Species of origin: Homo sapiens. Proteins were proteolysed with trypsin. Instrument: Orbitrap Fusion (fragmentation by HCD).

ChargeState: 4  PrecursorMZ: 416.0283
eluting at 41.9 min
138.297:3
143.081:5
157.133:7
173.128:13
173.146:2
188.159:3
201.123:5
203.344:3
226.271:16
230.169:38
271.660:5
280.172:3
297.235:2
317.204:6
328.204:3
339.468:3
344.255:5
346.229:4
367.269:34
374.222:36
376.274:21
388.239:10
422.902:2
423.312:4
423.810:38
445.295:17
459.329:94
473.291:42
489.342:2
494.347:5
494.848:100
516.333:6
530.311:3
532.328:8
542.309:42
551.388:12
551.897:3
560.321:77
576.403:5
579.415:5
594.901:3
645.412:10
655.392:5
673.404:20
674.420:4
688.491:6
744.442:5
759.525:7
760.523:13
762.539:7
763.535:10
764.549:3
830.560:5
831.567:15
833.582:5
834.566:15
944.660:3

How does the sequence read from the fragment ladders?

The precursor appears at m/z 416.0283 with charge 4+; its neutral mass is 1660.084 Da.

b-ion ladder, read starting at the N-terminus, from a single proton (1.007):
b1 317.204: +316.197 = S with the terminal +229.16
b2 374.222: +57.018 = G
b3 473.291: +99.069 = V
b4 560.321: +87.030 = S
b5 673.404: +113.083 = L/I
b6 744.442: +71.038 = A
Mass difference, last b ion to MH+ minus H2O: 898.64 = a gap of unknown composition

Partial sequence: [TMT6plex]-SGVSLA<898.64>. L is written for L/I.

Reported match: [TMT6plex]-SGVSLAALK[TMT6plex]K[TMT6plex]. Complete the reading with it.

- ALK[TMT6plex]K[TMT6plex]: calculated 898.637, observed 898.64
Peptide mass: 1660.086 Da (calculated).

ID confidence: confident
Ion assignments:
143.081,internal AA
173.128,internal SL-CO
201.123,internal SL
230.169,tag ion
317.204,b1+
346.229,a2+
367.269,y2++
374.222,b2+
376.274,y1+
423.810,y3++
445.295,a3+
459.329,y4++
473.291,b3+
494.848,y5++
532.328,a4+
542.309,b4-H2O+
551.388,y6++
560.321,b4+
594.901,y7++
645.412,a5+
655.392,b5-H2O+
673.404,b5+
744.442,b6+